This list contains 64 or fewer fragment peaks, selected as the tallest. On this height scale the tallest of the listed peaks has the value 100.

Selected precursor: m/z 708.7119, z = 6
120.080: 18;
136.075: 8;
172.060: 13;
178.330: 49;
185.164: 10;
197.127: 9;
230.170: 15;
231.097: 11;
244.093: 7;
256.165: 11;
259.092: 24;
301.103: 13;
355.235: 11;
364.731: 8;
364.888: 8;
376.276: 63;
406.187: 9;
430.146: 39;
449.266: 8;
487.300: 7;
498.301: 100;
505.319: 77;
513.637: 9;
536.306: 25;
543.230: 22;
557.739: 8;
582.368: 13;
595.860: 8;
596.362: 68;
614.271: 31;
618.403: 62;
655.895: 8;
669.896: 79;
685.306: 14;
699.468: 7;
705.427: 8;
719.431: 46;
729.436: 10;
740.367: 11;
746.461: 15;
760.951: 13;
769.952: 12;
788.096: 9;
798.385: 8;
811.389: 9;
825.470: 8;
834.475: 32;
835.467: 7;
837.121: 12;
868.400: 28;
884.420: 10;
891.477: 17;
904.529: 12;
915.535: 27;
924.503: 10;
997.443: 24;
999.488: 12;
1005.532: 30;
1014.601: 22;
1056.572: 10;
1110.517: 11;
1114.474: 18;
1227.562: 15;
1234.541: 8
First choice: (tmt)-SASYK(tmt)PVFVTEITDDLHFYVQDVETGTQLEK(tmt)
How sure: firm, 99%
Modified residues: a TMT 6/10/11-plex tag on the N-terminus, a TMT 6/10/11-plex tag on K5 and a TMT 6/10/11-plex tag on K31
Molecular formula: C185[13C]12H303N40[15N]3O60
Theoretical neutral mass: 4246.2294 Da
Mass error: -0.4 ppm
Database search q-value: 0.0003
Protein: Staphylococcal nuclease domain-containing protein 1 (SND1, Q7KZF4)
Location: 679-709
Order not shown by the fragments: S1-K5, P6-V7, I12-D15, L16-H17, Q21-D22, V23-T25, G26-T27
Peak assignments: 376.276 -> y1 | 505.319 -> y2 | 618.403 -> y3 | 746.461 -> y4 | 904.529 -> y6 | 498.301 -> b5^2+ | 596.362 -> b7^2+ | 669.896 -> b8^2+ | 719.431 -> b9^2+ | 769.952 -> b10^2+ | 834.475 -> b11^2+ | 1056.572 -> b15^2+ | 788.096 -> b17^3+ | 837.121 -> b18^3+ | 891.477 -> b19^3+ | 924.503 -> b20^3+ | 1005.532 -> b22^3+ | 729.436 -> y4-17 | 364.731 -> y4-18^2+ | 760.951 -> b10-18^2+ | 825.470 -> b11-18^2+ | 197.127 -> internal PV | 231.097 -> internal TE | 244.093 -> internal QD | 120.080 -> imm(F) | 136.075 -> imm(Y) | 230.170 -> tag ion

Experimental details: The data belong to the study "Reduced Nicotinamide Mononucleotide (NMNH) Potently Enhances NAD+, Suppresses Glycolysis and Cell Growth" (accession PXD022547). The sample was prepared from Homo sapiens. Cleavage enzyme: trypsin. The fragmentation method was HCD, and the measurements were made on Orbitrap Fusion Lumos.